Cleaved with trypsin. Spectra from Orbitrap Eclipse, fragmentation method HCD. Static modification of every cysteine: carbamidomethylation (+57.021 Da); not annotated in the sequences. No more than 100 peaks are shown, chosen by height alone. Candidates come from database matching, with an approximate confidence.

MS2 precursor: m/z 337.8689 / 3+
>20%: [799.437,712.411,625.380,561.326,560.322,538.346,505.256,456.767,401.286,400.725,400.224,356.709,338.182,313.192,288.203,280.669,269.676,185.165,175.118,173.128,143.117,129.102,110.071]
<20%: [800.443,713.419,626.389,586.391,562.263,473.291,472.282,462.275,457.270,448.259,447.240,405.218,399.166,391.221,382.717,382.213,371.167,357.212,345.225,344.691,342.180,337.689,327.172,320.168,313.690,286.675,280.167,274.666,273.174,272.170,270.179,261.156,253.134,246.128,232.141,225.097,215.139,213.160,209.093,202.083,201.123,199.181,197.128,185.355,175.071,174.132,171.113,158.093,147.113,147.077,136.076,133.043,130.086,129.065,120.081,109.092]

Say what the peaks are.
mz,ion
110.071,H immonium
147.077,int SS-CO
158.093,y_1-NH3
173.128,int LS-CO
174.132,int LS-CO M+1
175.071,int SS
175.118,y_1
185.165,a_2
201.123,int LS
213.160,b_2
225.097,int SH
269.676,y_4++
270.179,y_4++ M+1
288.203,y_2
313.192,y_5++
338.182,int SHL
356.709,y_6++
357.212,y_6++ M+1
391.221,y_7-H2O++
400.224,y_7++
400.725,y_7++ M+1
401.286,y_3
456.767,y_8++
457.270,y_8++ M+1
538.346,y_4
625.380,y_5
626.389,y_5 M+1
712.411,y_6
713.419,y_6 M+1
799.437,y_7
800.443,y_7 M+1

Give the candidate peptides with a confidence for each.
VLSSSHLLR
Match confidence: near certain

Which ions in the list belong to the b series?
b2.